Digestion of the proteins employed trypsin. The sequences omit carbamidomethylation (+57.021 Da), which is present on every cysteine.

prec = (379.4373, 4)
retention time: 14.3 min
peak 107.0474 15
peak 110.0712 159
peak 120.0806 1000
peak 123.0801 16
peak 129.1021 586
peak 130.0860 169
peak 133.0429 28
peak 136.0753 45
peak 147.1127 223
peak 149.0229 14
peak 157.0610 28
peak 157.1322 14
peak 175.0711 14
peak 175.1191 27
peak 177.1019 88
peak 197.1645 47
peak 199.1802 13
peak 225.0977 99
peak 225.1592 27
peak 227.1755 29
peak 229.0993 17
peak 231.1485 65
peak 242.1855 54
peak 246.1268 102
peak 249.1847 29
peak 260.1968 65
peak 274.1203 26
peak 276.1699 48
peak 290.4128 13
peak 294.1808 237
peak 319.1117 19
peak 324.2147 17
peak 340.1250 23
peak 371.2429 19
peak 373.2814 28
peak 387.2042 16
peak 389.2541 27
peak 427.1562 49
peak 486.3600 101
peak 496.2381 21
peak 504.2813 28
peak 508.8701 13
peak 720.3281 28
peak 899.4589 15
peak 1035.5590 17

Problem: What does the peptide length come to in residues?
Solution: It has 13 residues.

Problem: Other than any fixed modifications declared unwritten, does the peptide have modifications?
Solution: Modifications to report: none.

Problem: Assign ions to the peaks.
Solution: imm. H (110.0712), imm. F (120.0806), y1-18 (129.1021), y1-17 (130.0860), y1 (147.1127), SH internal (225.0977), b2-17 (225.1592), b2 (242.1855), y2-18 (276.1699), y2 (294.1808), HSD internal (340.1250), b3-18 (371.2429), b3 (389.2541), SHSD internal (427.1562), y4 (496.2381), b4 (504.2813), y6 (720.3281)

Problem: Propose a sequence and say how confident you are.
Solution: KLFDSGFSHSDFK
Est. probability: 99%

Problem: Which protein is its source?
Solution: Penta-phosphate guanosine-3'-pyrophosphohydrolase (B0X69_05920, A0A4Y4WU36, Helicobacter pylori), residues 250 to 262; it is shared, with other genes numbering 33.

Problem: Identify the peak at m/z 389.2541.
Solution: m/z 389.2541 is due to b3, that is, the first 3 residues (KLF), charge 1+.